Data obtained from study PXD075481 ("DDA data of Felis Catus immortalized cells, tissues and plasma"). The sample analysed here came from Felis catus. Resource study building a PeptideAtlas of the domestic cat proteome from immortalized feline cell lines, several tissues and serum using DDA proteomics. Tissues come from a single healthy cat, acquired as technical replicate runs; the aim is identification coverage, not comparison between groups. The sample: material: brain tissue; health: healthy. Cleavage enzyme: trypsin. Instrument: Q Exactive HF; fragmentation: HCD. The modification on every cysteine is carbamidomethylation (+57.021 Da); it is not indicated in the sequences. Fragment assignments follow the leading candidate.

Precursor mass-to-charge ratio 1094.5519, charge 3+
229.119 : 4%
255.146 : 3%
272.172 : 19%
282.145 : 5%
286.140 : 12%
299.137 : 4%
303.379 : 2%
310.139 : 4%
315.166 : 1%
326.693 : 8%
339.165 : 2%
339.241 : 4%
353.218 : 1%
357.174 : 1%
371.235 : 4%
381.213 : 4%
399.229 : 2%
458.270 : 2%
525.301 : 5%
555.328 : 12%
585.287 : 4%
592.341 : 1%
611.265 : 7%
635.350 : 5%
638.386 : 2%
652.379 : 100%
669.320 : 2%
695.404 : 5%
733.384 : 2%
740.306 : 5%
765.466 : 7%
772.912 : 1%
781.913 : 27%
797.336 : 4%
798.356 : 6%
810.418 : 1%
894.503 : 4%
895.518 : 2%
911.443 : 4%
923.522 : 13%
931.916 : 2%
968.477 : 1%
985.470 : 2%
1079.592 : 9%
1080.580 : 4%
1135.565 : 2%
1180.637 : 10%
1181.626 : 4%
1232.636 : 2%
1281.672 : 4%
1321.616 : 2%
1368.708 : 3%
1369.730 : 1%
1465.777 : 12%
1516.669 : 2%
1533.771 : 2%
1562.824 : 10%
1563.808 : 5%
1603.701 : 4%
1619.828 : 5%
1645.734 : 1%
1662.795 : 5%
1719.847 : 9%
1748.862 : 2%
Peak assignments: 272.172 -> y2, 371.235 -> y3, 458.270 -> y4, 555.328 -> y5, 652.379 -> y6, 326.693 -> y6²⁺, 765.466 -> y7, 894.503 -> y8, 1079.592 -> y10, 1180.637 -> y11, 1281.672 -> y12, 1368.708 -> y13, 1465.777 -> y14, 733.384 -> y14²⁺, 1562.824 -> y15, 781.913 -> y15²⁺, 1619.828 -> y16, 810.418 -> y16²⁺, 1748.862 -> y17, 229.119 -> b2, 286.140 -> b3, 399.229 -> b4, 585.287 -> b6, 923.522 -> b9, 1232.636 -> b12, 1533.771 -> b15, 1662.795 -> b16, 1719.847 -> b17, 255.146 -> y2-NH3, 635.350 -> y6-NH3, 772.912 -> y15-H2O²⁺, 381.213 -> b4-H2O, 282.145 -> internal-PPS, 310.139 -> internal-PPD, 315.166 -> internal-GEK, 339.165 -> internal-GPPS, 339.241 -> internal-KPL, 357.174 -> internal-GLGE, 611.265 -> internal-PPDTAE
Rank 1: DLGLGEKPLPPDTAEEGPPSTTGQEIPPSVPR
Reliability: firm, 99%
Could also be: none close
Molecular formula: C143H229N37O51; Precursor mass error: -3.8 ppm; Matched intensity: 82%; Cleavages seen: 21 of 31; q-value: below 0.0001; Protein match: Microtubule associated protein 1A (MAP1A, A0ABI7Z5R3); Residues: 789-820; Taxon: Felis catus; Observed mass: 3280.634 Da